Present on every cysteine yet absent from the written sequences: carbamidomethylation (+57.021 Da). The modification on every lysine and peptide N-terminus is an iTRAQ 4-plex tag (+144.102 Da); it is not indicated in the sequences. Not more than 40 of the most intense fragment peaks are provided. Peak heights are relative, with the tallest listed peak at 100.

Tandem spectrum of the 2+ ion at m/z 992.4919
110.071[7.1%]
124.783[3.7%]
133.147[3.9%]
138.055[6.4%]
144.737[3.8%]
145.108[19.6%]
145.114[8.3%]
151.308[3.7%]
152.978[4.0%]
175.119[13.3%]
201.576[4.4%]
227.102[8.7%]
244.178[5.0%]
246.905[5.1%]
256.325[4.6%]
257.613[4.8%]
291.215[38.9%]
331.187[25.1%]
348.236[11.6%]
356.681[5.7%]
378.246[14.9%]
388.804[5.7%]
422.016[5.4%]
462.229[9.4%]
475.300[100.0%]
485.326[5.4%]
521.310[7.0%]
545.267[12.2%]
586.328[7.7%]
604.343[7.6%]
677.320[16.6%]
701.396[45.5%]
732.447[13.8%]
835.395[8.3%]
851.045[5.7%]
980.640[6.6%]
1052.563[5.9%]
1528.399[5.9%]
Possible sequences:
- WMTNTGPTSYPEPSK (confidence 99%)
Modifications: only the fixed ones; Elemental formula: C83[13C]6H134N20[15N]2O27S; Precursor error: +2.1 ppm; From protein: Lysosomal alpha-mannosidase (Man2b1, O09159); Residues: 971-985; Protein's organism: Mus musculus; Neutral mass: 1982.969 Da; Residues whose order the peaks leave open: T3-N4, T5-G6, P7-Y10
Fragment assignments:
475.300	y3
701.396	y5
291.215	y1
331.187	b1
145.108	whole tag
677.320	b4
378.246	y2
545.267	b3-H2O
462.229	b2
227.102	int. PE
835.395	b6
586.328	y4-H2O
604.343	y4

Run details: The biological source of the sample is Mus musculus. Proteins were digested with trypsin. Mass spectrometer: Q Exactive.